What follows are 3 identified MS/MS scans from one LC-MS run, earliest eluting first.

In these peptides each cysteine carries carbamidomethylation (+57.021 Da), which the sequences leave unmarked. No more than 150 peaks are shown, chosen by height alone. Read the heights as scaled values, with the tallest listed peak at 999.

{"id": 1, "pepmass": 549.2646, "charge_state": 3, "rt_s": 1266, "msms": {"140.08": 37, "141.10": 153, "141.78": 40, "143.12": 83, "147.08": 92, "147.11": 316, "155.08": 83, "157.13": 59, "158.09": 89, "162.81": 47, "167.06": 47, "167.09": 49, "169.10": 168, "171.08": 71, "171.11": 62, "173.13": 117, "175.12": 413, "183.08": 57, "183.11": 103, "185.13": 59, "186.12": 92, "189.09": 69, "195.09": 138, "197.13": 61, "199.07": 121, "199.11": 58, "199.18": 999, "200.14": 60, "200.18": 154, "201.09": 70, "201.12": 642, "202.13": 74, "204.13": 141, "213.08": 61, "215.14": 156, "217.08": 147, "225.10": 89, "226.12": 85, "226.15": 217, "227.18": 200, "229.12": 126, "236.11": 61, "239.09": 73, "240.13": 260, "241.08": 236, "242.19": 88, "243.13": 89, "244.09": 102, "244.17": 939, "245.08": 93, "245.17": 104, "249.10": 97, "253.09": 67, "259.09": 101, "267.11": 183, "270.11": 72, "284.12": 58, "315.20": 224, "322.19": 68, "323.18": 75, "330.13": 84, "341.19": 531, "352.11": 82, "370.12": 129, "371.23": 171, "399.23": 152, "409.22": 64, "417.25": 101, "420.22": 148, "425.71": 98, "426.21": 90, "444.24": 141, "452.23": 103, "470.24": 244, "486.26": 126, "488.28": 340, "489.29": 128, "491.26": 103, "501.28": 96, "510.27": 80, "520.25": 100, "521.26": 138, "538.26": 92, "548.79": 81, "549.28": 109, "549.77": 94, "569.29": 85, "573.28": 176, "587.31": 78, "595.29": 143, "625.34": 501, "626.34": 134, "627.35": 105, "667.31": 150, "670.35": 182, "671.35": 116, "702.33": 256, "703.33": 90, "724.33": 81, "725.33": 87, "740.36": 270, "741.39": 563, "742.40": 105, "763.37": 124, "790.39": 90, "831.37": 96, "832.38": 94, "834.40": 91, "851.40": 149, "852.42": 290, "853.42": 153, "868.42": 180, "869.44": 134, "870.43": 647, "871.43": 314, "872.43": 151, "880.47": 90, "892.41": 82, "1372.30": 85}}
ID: IKEIDTDEEEEAPK
Certainty: 90%
Lower-ranked matches: nothing close
Elemental formula: C69H112N16O30
Precursor mass error: -0.6 ppm
Bonds covered: 9 of 13
Protein match: peptidylprolyl isomerase (MMYC01_204317, A0A175W8W5)
Identified fragments:
147.11 → y(1)
226.15 → y(2)-H2O
242.19 → b(2)
244.17 → y(2)
245.17 → y(2) iso1
315.20 → y(3)
371.23 → b(3)
444.24 → y(4)
573.28 → y(5)
702.33 → y(6)
703.33 → y(6) iso1
831.37 → y(7)

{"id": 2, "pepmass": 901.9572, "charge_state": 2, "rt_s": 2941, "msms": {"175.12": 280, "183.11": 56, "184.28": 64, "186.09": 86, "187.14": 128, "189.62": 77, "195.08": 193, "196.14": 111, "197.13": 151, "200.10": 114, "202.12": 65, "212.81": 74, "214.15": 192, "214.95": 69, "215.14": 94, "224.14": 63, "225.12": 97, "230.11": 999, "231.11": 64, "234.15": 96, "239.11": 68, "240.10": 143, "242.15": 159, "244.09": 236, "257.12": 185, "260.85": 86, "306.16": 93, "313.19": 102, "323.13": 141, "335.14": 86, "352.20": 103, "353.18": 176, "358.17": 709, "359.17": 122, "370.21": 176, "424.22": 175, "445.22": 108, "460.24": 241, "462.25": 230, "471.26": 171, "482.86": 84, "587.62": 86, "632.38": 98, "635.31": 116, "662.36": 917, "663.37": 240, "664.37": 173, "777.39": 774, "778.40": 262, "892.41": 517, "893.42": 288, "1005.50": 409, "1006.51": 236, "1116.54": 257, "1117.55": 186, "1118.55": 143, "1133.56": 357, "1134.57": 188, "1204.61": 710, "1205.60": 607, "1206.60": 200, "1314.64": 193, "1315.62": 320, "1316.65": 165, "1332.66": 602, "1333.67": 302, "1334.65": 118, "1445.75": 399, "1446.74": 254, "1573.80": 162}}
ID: TQQIQAQIDDTVGVMR
Certainty: 99%
Lower-ranked matches: nothing close
Elemental formula: C74H127N23O27S
Precursor mass error: +0.3 ppm
Bonds covered: 12 of 15
Protein match: Synaptobrevin 1 (MMYC01_207293, A0A175VYY3)
Identified fragments:
175.12 → y(1)
200.10 → internal-QA
202.12 → a(2)
214.15 → internal-QI-CO
230.11 → b(2)
231.11 → internal-VM
242.15 → internal-QI
257.12 → internal-QQ
306.16 → y(2)
313.19 → internal-IQA
358.17 → b(3)
359.17 → b(3) iso1
370.21 → internal-QQI
445.22 → y(4)-NH3
462.25 → y(4)
471.26 → b(4)
662.36 → y(6)
663.37 → y(6) iso1
664.37 → y(6) iso2
777.39 → y(7)
778.40 → y(7) iso1
892.41 → y(8)
1005.50 → y(9)
1006.51 → y(9) iso1
1116.54 → y(10)-NH3
1117.55 → y(10)-NH3 iso1
1118.55 → y(10)-NH3 iso2
1133.56 → y(10)
1134.57 → y(10) iso1
1204.61 → y(11)
1314.64 → y(12)-H2O
1315.62 → y(12)-NH3
1332.66 → y(12)
1333.67 → y(12) iso1
1445.75 → y(13)
1573.80 → y(14)

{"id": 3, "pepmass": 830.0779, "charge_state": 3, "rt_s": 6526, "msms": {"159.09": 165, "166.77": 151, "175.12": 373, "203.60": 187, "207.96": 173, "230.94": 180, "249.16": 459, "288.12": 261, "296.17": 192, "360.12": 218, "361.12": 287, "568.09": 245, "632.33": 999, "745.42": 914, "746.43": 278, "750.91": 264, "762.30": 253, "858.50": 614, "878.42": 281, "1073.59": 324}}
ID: LYNDMLQMYAATSQLISEAVAR
Certainty: 90%
Lower-ranked matches: nothing close
Elemental formula: C108H174N28O35S2
Precursor mass error: -0.8 ppm
Bonds covered: 6 of 21
Protein match: Exportin-1 (MMYC01_208241, A0A175VSW0)
Identified fragments:
175.12 → y(1)
249.16 → a(2)
288.12 → internal-SEA
361.12 → internal-NDM
632.33 → y(6)
745.42 → y(7)
746.43 → y(7) iso1
858.50 → y(8)
878.42 → b(7)
1073.59 → y(10)

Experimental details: The sample is from Madurella mycetomatis. Sample details: strain: MM55; material: mycelia; treatment: iron limitation; time: 7 days; medium: iron-deplete yeast nitrogen base with glucose and glutamine, pH 6.5; extract: SDS lysate, FASP tryptic digest. The protease used was trypsin. For these measurements the instrument was Q Exactive and fragmentation was done by HCD.